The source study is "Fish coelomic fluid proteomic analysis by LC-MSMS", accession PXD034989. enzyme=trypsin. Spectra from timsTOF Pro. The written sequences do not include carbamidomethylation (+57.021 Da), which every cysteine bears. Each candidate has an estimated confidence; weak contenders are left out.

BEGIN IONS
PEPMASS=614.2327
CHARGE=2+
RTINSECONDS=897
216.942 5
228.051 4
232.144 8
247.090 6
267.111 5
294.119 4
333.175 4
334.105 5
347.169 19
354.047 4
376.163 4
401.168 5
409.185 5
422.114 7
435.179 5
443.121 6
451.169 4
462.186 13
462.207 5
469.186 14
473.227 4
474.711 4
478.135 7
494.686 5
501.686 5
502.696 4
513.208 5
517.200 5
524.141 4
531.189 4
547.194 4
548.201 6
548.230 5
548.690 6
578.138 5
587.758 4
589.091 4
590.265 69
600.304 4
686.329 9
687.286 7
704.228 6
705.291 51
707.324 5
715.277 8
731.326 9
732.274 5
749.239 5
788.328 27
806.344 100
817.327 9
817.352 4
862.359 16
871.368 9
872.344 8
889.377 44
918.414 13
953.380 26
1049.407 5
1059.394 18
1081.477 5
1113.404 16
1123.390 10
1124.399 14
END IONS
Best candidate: NCM[Oxidation]TDGWDGR (0.99)
Modifications: oxidation on M3
Monoisotopic mass: 1226.4445 Da
Precursor mass error: +5.2 ppm
Share of listed intensity explained: 55%
Bond coverage: 7 of 9
Order not fixed by the main ion series: G6-W7, G9-R10
Ion assignments:
y2: 232.144
a2: 247.090
y3: 347.169
b3: 422.114
y9-H2O++: 548.201
y9-NH3++: 548.690
y5: 590.265
y6-H2O: 687.286
y6: 705.291
y7-H2O: 788.328
y7: 806.344
y8-CH4SO: 889.377
y8: 953.380
y9-CH4SO: 1049.407
y9: 1113.404